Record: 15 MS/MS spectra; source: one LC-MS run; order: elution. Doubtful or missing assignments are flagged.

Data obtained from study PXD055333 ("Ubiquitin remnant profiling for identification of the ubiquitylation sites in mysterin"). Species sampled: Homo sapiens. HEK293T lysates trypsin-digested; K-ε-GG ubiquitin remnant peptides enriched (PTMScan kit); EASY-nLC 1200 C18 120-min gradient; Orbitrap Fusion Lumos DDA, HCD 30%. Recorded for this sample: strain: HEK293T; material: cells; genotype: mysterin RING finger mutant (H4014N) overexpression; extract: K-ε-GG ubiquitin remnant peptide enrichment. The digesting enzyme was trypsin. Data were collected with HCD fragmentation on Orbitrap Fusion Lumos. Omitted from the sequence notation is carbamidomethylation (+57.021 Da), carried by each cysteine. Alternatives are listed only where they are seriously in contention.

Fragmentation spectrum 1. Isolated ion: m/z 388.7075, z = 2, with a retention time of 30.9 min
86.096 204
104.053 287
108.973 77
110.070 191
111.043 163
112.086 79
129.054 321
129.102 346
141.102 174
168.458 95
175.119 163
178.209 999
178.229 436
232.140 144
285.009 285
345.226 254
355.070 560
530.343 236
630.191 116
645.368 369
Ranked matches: unidentified
Measured neutral mass: 775.400 Da

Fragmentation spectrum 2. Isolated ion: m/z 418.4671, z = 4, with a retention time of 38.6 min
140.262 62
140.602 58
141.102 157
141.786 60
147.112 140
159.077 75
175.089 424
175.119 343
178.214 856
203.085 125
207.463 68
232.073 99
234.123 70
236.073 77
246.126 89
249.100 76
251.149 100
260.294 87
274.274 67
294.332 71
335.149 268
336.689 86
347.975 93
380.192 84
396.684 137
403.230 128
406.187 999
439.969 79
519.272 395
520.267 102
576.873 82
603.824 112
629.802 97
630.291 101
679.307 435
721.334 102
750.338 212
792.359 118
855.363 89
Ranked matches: not identified
Measured neutral mass: 1669.839 Da

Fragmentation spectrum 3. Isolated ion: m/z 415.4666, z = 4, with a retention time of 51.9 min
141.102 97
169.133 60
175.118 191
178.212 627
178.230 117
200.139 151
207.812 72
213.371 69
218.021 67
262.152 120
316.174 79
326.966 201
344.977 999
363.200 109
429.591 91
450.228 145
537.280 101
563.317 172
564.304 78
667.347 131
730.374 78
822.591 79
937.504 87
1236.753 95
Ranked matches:
#1 VNLMQHMK[GG]LSTSR - 98%
Theoretical neutral mass: 1657.8392 Da
Explained intensity: 21%
Measured neutral mass: 1657.837 Da
Assignments: {"y1": 175.12, "y5": 563.32, "y4": 450.23, "y2": 262.15, "y3": 363.20, "y8²⁺": 537.28}

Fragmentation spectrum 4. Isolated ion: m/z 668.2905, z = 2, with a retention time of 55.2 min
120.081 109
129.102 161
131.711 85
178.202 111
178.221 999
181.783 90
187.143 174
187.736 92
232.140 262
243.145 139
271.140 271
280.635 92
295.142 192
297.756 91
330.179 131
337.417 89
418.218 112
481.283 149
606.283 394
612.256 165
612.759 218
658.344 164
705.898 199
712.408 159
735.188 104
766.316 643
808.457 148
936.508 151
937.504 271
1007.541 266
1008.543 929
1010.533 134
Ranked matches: no reliable match
Measured neutral mass: 1334.566 Da

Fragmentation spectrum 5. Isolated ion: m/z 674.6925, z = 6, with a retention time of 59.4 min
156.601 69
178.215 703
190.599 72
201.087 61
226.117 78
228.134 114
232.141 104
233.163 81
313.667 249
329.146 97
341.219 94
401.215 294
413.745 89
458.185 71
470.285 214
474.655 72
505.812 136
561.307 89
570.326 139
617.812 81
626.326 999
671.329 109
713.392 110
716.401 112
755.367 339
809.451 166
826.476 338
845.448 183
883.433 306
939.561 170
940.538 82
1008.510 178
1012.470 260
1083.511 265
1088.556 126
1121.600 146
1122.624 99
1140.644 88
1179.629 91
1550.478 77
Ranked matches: no confident match
Measured neutral mass: 4042.111 Da

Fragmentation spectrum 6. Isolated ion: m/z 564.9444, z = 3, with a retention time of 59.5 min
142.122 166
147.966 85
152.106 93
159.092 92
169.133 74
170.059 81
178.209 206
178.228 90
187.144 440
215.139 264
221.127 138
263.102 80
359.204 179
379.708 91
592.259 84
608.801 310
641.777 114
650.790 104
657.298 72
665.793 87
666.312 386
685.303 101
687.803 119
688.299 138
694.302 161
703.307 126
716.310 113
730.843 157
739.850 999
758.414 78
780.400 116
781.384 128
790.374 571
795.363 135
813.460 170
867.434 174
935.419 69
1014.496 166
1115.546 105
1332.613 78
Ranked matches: none found
Measured neutral mass: 1691.811 Da

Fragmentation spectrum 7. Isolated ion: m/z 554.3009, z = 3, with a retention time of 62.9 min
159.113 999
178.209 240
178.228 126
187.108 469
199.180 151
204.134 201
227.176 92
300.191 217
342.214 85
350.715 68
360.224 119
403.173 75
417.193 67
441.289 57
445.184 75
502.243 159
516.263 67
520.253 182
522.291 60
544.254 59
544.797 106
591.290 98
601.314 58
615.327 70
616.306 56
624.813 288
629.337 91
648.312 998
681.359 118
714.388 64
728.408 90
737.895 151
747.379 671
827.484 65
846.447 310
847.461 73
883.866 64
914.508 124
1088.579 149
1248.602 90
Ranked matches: no reliable match
Measured neutral mass: 1659.881 Da

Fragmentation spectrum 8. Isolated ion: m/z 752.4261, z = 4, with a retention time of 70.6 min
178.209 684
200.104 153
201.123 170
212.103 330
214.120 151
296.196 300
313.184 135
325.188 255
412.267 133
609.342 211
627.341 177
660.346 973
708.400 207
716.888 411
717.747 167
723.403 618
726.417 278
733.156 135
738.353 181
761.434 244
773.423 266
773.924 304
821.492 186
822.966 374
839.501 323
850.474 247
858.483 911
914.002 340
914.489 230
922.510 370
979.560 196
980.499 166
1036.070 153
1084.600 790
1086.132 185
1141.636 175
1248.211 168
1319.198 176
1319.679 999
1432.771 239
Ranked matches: unassigned
Measured neutral mass: 3005.675 Da

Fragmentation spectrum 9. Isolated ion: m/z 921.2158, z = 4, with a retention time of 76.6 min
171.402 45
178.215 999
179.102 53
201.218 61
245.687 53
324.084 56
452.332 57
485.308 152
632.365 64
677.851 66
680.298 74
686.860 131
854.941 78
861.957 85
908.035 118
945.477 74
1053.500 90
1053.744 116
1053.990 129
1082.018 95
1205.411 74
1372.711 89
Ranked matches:
#1 TQGTNQIQK[GG]NTPSPDVTLGTNPGTEDIQFPIQK - 60%
Measured neutral mass: 3680.834 Da
Assignments: {"y4": 485.31, "y12²⁺": 686.86, "y12": 1372.71, "y12-H2O²⁺": 677.85, "y5": 632.37}

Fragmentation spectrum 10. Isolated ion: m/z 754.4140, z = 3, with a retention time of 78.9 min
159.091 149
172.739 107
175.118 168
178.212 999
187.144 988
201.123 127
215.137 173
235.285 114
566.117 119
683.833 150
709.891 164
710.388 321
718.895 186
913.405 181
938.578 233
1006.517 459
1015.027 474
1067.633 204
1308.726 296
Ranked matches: unidentified
Measured neutral mass: 2260.220 Da

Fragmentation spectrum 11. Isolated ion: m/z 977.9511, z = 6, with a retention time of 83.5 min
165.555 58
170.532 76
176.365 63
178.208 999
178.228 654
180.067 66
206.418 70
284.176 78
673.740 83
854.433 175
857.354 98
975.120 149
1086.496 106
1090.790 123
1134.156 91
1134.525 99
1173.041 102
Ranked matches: no peptide assigned
Measured neutral mass: 5861.663 Da

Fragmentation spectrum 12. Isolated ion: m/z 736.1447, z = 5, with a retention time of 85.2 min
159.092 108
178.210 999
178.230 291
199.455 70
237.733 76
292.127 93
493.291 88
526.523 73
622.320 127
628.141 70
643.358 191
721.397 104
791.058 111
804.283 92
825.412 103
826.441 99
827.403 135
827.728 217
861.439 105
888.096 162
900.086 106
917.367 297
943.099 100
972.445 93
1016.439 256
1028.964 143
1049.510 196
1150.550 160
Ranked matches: unidentified
Measured neutral mass: 3675.687 Da

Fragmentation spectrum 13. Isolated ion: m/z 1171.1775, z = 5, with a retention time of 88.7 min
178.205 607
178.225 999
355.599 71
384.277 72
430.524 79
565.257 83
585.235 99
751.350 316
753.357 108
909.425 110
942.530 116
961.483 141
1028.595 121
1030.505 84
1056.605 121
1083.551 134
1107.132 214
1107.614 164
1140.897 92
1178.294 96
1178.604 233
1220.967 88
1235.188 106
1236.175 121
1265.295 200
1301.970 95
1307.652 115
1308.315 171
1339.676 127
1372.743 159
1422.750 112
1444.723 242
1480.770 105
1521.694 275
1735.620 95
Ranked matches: no peptide assigned
Measured neutral mass: 5850.851 Da

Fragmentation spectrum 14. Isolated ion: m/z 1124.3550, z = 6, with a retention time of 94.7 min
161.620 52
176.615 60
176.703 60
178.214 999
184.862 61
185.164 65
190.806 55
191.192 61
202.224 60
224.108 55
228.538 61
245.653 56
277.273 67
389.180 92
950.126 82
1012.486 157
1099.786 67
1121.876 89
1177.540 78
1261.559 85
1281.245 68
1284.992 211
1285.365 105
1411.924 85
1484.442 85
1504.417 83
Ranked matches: no peptide assigned
Measured neutral mass: 6740.086 Da

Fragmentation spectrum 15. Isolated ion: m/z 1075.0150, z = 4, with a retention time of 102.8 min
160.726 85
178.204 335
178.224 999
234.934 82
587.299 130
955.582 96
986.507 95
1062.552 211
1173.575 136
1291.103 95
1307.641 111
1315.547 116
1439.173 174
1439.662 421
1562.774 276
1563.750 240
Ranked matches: unassigned
Measured neutral mass: 4296.031 Da